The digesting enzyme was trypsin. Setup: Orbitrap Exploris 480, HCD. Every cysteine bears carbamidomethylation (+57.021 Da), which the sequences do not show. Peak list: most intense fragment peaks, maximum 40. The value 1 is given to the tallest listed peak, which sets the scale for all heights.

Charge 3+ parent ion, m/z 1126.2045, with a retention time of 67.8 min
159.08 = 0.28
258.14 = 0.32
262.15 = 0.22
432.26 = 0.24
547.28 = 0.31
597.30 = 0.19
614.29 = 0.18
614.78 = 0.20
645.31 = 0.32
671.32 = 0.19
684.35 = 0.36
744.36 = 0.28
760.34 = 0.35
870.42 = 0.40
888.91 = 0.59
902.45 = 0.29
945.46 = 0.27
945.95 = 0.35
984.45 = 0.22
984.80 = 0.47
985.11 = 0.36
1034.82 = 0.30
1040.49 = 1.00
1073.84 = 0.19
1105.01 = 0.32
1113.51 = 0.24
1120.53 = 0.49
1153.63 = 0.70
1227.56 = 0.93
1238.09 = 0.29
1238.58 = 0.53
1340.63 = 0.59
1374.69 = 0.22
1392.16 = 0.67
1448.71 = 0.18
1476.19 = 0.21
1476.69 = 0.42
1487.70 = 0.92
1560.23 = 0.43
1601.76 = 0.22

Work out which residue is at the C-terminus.
Arginine, R.

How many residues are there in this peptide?
It has 29 residues.

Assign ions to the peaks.
159.08: b2; 258.14: b3; 262.15: y2; 432.26: y4; 547.28: y5; 614.29: y10²⁺; 614.78: y10²⁺ 13C; 645.31: internal PAPNHQ; 684.35: y6; 744.36: y12²⁺; 870.42: y7; 888.91: b16²⁺; 902.45: b9; 945.46: b17²⁺; 945.95: b17²⁺ 13C; 1040.49: y26³⁺; 1113.51: y9; 1120.53: parent-NH3³⁺; 1227.56: y10; 1238.09: y20²⁺; 1340.63: y11; 1374.69: b13; 1476.19: y24²⁺; 1476.69: y24²⁺ 13C; 1487.70: y12; 1560.23: y26²⁺; 1601.76: b28²⁺

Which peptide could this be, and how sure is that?
SAVPAPNHQPEVFCNQIFINNEWHDAVSR (prob. 99%)